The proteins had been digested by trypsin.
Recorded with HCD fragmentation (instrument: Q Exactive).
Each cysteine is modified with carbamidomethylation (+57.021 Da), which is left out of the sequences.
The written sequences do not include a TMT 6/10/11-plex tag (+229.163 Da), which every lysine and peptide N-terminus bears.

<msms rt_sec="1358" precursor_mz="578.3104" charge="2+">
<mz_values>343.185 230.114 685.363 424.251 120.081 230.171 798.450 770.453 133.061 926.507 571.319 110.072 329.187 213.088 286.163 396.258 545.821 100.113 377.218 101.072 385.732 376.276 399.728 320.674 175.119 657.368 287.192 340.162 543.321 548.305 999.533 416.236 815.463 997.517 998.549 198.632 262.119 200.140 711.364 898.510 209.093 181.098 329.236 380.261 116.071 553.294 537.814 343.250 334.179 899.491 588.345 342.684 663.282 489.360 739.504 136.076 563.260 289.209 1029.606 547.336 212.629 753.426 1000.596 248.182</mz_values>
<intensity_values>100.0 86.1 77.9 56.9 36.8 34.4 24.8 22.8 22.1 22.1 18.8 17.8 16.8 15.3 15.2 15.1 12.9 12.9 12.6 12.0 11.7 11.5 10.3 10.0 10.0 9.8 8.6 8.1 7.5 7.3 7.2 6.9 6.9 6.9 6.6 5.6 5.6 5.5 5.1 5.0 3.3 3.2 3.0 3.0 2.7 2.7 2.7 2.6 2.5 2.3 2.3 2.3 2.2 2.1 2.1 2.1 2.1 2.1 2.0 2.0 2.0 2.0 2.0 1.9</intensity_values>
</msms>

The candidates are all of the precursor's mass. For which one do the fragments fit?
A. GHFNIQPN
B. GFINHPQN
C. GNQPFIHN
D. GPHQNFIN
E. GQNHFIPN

A, GHFNIQPN. Ion types: b and y; matched: 10 for A, 5 for B, 2 for C, 2 for D and 4 for E.

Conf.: 0.99
Peak labels:
133.061,y1+
230.114,y2+
287.192,b1+
424.251,b2+
571.319,b3+
685.363,b4+
343.185,b4++
798.450,b5+
399.728,b5++
926.507,b6+
213.088,y2-NH3+
340.162,y3-H2O+
334.179,b4-H2O++
396.258,a2+
543.321,a3+
657.368,a4+
770.453,a5+
898.510,a6+
262.119,int. FN
101.072,imm. Q
110.072,imm. H
120.081,imm. F
230.171,cleaved tag